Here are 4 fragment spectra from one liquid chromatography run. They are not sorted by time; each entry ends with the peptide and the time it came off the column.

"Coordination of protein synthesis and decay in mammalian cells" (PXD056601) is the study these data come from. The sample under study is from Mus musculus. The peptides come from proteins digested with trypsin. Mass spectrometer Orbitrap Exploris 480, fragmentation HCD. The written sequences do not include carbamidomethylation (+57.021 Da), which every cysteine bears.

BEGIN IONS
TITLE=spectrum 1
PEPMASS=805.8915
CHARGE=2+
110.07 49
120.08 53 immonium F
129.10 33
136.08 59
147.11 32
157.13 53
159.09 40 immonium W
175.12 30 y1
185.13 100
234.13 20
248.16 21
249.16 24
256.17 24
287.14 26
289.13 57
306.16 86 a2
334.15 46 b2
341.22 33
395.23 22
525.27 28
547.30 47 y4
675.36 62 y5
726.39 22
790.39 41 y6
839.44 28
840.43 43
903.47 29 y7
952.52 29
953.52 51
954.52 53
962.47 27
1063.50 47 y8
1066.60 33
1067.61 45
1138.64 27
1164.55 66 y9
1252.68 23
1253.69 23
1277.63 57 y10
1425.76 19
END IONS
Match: WFLTCIN(+0.98)QPQFR
Posterior probability: 95%
Also possible: n/a
RT (min): 120.5

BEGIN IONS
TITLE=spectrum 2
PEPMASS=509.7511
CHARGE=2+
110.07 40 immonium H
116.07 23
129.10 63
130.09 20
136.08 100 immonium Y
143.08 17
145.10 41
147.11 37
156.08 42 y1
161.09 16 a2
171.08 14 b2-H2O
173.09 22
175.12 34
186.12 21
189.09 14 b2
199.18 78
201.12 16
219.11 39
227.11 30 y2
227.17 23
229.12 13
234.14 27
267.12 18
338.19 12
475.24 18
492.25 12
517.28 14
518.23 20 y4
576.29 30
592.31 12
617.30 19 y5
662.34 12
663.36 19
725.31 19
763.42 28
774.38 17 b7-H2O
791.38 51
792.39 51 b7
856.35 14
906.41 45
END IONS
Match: STNVVYQAH
Posterior probability: 98%
Also possible: n/a
RT (min): 48.9

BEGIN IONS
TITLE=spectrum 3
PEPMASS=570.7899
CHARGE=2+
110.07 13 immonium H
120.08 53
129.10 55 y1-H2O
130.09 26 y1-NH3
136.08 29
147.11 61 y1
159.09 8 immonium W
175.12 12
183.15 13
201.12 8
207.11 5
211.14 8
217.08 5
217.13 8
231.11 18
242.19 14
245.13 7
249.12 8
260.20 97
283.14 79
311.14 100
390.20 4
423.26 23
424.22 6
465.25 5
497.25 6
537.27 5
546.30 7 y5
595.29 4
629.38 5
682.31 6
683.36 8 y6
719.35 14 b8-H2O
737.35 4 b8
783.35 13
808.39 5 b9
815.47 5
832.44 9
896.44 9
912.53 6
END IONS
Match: GDTALHAAAWK
Posterior probability: 99%
Also possible: n/a
RT (min): 73.0

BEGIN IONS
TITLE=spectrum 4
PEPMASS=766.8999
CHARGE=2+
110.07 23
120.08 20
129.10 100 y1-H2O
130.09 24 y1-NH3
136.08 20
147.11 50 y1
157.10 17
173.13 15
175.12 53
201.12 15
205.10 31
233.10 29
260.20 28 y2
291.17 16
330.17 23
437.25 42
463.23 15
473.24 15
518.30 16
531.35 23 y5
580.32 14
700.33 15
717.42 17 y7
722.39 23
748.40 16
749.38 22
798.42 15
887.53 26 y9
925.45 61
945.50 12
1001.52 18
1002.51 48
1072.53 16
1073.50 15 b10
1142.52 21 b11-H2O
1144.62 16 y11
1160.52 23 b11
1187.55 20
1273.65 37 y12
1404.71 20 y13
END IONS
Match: KMEEQGLADASLLK
Posterior probability: 99%
Also possible: n/a
RT (min): 81.3